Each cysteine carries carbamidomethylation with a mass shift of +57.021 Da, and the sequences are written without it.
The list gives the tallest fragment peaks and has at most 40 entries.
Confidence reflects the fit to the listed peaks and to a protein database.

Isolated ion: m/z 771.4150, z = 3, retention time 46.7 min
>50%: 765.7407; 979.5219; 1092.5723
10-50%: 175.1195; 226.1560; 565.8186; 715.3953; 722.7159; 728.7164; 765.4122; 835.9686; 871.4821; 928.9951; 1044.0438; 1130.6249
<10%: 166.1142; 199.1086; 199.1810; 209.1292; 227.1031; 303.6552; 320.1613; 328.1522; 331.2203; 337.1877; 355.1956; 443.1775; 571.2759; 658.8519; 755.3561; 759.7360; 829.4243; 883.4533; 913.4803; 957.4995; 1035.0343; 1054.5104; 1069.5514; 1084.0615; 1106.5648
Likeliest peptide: KPETDAQLIADSITQQLERR
Probability correct: 99%
Mods: none
Chemical formula: C97H166N30O35
Precursor mass error: +4.3 ppm
Matched intensity: 92%
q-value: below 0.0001
Residues the ladder does not order: Q7-L8, A10-D11, S12-E18
Ions assigned:
y1 +R 175.1195
y2 +R 331.2203
y2++ 166.1142
y9 1130.6249
y9++ 565.8186
y11++ +AD 658.8519
y12++ +I 715.3953
y14++ +QL 835.9686
y15++ +A 871.4821
y16++ +D 928.9951
y17++ +T 979.5219
y18++ +E 1044.0438
y19++ +P 1092.5723
y19+++ 728.7164
b2 +KP 226.1560
b3 +E 355.1956
b5 +TD 571.2759
b8 +AQL 883.4533
b19++ 1069.5514
y7-NH3 913.4803
y18-H2O++ 1035.0343
y19-NH3++ 1084.0615
b2-NH3 209.1292
b3-H2O 337.1877
precursor-H2O+++ 765.4122
precursor-NH3+++ 765.7407
PE-CO internal 199.1086
PE internal 227.1031
PET internal 328.1522
PETD internal 443.1775

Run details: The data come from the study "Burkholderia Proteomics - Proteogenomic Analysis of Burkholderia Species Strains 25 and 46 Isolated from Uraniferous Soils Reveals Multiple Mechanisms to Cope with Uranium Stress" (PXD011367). The biological material was derived from Burkholderia sp. H5.7(2011). Sample conditions: strain: SRS-46; genome: SAMN08567954; material: cells; treatment: untreated (no uranium); dose: 0 µM uranium; time: 1 day; medium: 4 M medium with 0.04% yeast extract. Protein cleavage by trypsin. For these measurements the instrument was Q Exactive.